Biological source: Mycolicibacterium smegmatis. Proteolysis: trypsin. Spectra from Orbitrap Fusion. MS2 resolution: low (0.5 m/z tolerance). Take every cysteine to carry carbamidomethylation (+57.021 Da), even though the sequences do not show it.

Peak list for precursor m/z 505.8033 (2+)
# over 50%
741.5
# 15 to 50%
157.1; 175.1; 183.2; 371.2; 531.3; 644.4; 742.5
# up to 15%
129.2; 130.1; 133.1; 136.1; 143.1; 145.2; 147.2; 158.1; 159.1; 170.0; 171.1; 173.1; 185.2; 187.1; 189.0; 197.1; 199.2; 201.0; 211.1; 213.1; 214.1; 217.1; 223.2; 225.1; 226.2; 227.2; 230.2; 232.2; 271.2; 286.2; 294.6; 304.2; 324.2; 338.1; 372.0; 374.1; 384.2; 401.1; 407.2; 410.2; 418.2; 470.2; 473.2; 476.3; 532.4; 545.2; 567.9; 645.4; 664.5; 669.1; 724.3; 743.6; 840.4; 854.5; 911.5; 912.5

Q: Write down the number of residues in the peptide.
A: 9 residues.

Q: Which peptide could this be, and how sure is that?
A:
- VGLPLLNER (confidence 0.99)

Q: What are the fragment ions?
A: a2 129.2 | b2 157.1 | y1 175.1 | y2-H2O 286.2 | y2 304.2 | y6^2 371.2 | y3 418.2 | y4 531.3 | y4 iso1 532.4 | y5 644.4 | y5 iso1 645.4 | y6 741.5 | y6 iso1 742.5 | y7 854.5 | y8 911.5 | y8 iso1 912.5